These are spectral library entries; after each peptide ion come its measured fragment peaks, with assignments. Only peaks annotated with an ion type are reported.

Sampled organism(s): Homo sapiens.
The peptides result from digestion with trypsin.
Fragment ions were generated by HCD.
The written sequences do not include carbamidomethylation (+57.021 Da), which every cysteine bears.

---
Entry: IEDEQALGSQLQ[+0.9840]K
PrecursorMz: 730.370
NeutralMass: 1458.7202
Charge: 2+
peak_mz: [101.0716, 102.0556, 129.1025, 147.1129, 215.1392, 240.0978, 243.1340, 245.0769, 258.1087, 258.1453, 276.1552, 355.1246, 358.1611, 373.1353, 374.1194, 389.2398, 444.1725, 487.2041, 499.2875, 517.2985, 604.3309, 661.3519, 686.3001, 774.4355, 845.4724, 956.5035, 973.5281, 1084.5645, 1102.5741, 1217.6002, 1346.6436]
intensity: [22, 11, 30, 15, 53, 6, 45, 26, 5, 6, 13, 5, 38, 16, 6, 14, 11, 6, 6, 6, 20, 100, 13, 71, 66, 15, 25, 5, 7, 51, 14]
ann: ["immonium Q", "immonium E", "y(1)-H2O", "y(1)", "a(2)", "int EQ-H2O", "b(2)", "int ED", "int EQ", "y(2)-H2O", "y(2)", "int DEQ-H2O", "b(3)", "int DEQ", "int EDE", "y(3)", "int DEQA", "b(4)", "y(4)-H2O", "y(4)", "y(5)", "y(6)", "b(6)", "y(7)", "y(8)", "y(9)-NH3", "y(9)", "y(10)-H2O", "y(10)", "y(11)", "y(12)"]
P(correct): 99%

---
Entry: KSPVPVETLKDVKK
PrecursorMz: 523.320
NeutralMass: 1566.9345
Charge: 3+
peak_mz: [129.1027, 130.0865, 147.1132, 169.1338, 185.0926, 197.1288, 198.1246, 199.1088, 216.1349, 284.1612, 374.2779, 412.2577, 416.2705, 451.6108, 451.9450, 489.3049, 517.3170, 517.6472, 569.8478, 578.8512, 617.3942, 628.3813, 647.3768, 667.9108, 676.9129, 711.4243, 720.4303, 831.5358, 1156.6866]
intensity: [80, 6, 13, 10, 3, 7, 8, 6, 18, 3, 12, 3, 3, 3, 3, 2, 57, 100, 7, 55, 3, 4, 3, 3, 61, 28, 64, 3, 11]
ann: ["y(1)-H2O", "y(1)-NH3", "y(1)", "int PV-CO", "int SP", "int PV", "b(2)-H2O", "b(2)-NH3", "b(2)", "int SPV", "y(3)", "b(4)", "y(7)++", "y(12)+++", "y(12)+++ 13C", "y(4)", "parent-H2O+++", "parent-NH3+++", "y(10)-H2O++", "y(10)++", "y(5)", "y(11)++", "b(12)++", "y(12)-H2O++", "y(12)++", "b(13)++", "y(13)++", "y(7)", "y(10)"]
P(correct): 99%